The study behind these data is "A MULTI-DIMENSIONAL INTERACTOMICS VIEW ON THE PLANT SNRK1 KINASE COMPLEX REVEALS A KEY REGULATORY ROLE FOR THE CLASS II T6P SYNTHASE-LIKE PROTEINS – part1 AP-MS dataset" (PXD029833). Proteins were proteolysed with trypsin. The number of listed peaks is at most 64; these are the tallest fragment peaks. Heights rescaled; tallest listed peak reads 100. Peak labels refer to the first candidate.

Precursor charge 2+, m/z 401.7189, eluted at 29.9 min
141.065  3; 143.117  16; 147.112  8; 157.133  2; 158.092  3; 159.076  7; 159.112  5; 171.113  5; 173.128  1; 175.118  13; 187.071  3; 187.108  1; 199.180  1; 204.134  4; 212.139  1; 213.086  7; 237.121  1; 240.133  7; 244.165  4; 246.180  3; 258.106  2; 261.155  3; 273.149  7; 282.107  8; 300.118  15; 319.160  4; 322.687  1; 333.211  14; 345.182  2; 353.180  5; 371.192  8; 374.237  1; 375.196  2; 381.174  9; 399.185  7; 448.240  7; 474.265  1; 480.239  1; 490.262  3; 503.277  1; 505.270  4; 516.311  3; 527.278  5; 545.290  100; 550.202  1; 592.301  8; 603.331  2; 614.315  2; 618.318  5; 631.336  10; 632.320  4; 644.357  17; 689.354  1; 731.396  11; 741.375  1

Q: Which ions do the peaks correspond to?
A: 147.112 -> y1, 246.180 -> y2, 333.211 -> y3, 448.240 -> y4, 545.290 -> y5, 273.149 -> y5(2+), 644.357 -> y6, 322.687 -> y6(2+), 731.396 -> y7, 159.076 -> b2, 527.278 -> y5-18, 141.065 -> b2-18, 240.133 -> b3-18, 159.112 -> internal-SV-28, 187.108 -> internal-SV, 213.086 -> internal-PD, 282.107 -> internal-PDS-18, 300.118 -> internal-PDS, 399.185 -> internal-SVPD

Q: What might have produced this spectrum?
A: ASVPDSVK
Assignment confidence: 0.99

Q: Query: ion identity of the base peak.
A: The annotation at m/z 545.290 is y5, which stands for the last 5 residues (PDSVK), charge 1+.

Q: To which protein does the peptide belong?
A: Transcription and mRNA export factor ENY2 (ENY2, Q6NQ54), residues 92 to 99; the same sequence is also encoded elsewhere (other genes: 3).

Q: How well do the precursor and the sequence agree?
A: Calculated m/z: 401.7189; error: 0.0 ppm.

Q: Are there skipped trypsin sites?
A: No missed cleavages.